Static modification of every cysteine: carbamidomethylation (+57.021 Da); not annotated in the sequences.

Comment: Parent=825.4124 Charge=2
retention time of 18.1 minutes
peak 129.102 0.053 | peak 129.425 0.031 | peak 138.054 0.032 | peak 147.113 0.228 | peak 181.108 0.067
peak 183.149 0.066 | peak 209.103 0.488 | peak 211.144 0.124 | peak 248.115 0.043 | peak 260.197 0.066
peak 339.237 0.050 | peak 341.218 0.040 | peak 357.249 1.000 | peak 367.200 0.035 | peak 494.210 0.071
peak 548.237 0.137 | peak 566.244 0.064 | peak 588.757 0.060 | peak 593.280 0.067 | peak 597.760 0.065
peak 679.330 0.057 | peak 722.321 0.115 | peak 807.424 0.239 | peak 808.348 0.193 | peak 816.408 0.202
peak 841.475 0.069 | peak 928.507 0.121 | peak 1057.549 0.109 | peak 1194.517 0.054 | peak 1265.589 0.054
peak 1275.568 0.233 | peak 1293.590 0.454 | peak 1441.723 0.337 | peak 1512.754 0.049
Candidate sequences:
  HAGNNVESPSNSVPLK, high
PTMs: none; Elemental formula: C69H112N22O25; Precursor mass error: -4.0 ppm; Share of listed intensity explained: 84%; From protein: Uncharacterized protein (NEZAVI_LOCUS4152, A0A9P0EEJ1); Taxon: Nezara viridula; Observed mass: 1648.810 Da; Residues whose order the peaks leave open: G3-N5, P9-S12
Peak labels: {"y1": 147.11, "y2": 260.20, "y3": 357.25, "y8": 841.48, "y9": 928.51, "y10": 1057.55, "y14": 1441.72, "y15": 1512.75, "b2": 209.10, "b5": 494.21, "b6": 593.28, "b7": 722.32, "b12": 1194.52, "b12^2": 597.76, "b13": 1293.59, "y1-H2O": 129.10, "y3-H2O": 339.24, "b3-H2O": 248.12, "b12-H2O^2": 588.76, "b13-H2O": 1275.57, "a2": 181.11, "a13": 1265.59, "parent-H2O^2": 816.41, "int PL-CO": 183.15, "int PL": 211.14}

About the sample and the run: The sample derives from Nezara viridula. Experimental condition: material: salivary glands; sex and stage: mature female; extract: soluble protein extract, trypsin digest. Proteolytic enzyme: trypsin. Data acquired on Q Exactive Plus.